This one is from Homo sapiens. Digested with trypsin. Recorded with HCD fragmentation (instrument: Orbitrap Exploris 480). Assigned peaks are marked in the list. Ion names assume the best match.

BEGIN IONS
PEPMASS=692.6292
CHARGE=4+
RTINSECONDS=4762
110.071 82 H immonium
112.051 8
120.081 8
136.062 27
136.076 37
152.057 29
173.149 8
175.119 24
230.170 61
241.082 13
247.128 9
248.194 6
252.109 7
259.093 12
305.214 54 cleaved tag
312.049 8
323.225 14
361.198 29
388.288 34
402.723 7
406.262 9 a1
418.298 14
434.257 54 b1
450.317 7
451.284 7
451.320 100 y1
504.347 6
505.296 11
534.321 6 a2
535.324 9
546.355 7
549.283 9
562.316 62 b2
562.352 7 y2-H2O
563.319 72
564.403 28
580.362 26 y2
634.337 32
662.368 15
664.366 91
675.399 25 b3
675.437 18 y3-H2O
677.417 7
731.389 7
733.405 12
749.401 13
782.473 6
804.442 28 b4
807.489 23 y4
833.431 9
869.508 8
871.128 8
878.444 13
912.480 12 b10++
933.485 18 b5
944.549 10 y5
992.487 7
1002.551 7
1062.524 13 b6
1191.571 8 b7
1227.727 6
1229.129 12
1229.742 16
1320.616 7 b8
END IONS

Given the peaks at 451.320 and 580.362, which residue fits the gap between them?
The gap equals 129.042 and corresponds to glutamate (E), which has a residue mass of 129.043.

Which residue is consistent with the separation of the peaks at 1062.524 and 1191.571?
The observed gap, 129.047, agrees with the residue mass of glutamate (E), 129.043.

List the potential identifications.
(+304.21)-EQLEEEEEAK(+304.21)HNLEK(+304.21) [99%]

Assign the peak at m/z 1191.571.
The m/z 1191.571 peak is b7, meaning the first 7 residues (EQLEEEE), charge 1+.

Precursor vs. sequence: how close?
The error is +0.7 ppm relative to the theoretical m/z of 692.6287.

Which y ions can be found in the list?
y1, y2, y4 and y5.